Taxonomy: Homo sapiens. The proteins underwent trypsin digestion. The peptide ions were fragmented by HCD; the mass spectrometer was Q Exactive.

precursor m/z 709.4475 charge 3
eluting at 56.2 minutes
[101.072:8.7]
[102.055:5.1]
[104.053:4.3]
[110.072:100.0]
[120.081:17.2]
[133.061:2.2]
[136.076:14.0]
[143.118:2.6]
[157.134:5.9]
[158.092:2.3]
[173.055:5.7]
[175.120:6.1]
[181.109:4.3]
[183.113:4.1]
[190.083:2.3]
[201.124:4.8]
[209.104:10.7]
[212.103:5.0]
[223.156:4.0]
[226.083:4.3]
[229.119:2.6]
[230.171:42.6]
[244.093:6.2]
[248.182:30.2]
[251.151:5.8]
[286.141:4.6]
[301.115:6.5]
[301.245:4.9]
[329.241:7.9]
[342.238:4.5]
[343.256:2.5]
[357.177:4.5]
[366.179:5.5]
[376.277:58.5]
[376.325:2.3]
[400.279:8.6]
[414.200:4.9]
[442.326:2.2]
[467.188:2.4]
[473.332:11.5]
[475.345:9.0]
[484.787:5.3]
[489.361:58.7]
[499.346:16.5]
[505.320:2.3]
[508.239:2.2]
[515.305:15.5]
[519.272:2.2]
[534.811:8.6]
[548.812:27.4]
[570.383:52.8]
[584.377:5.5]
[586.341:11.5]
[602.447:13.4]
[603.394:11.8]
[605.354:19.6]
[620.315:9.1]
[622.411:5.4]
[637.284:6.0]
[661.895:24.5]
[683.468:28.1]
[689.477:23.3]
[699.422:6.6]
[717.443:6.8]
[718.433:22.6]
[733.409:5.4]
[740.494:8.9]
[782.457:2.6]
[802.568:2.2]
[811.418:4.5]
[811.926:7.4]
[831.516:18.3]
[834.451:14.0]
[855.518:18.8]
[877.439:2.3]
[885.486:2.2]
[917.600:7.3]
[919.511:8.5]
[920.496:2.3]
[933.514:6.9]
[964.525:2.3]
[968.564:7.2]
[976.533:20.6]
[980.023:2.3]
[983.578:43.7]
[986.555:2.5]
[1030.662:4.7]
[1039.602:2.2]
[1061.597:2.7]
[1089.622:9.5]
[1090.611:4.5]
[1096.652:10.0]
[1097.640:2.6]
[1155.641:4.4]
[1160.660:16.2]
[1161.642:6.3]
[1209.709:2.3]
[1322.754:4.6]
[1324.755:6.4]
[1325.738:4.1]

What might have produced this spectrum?
[TMT6plex]-IGVAIGDQILDLSIIK[TMT6plex] - confident

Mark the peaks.
489.361 = y2, 376.277 = y1, 570.383 = b4, 983.578 = b8, 230.171 = cleaved tag, 683.468 = b5, 689.477 = y4, 855.518 = b7, 499.346 = b3, 602.447 = y3, 1096.652 = b9, 740.494 = b6, 101.072 = Q immonium, 400.279 = b2, 917.600 = y6, 301.115 = int(GDQ), 414.200 = int(IGDQ), 1030.662 = y7, 286.141 = int(IGD), 357.177 = int(DQI), 343.256 = b1, 802.568 = y5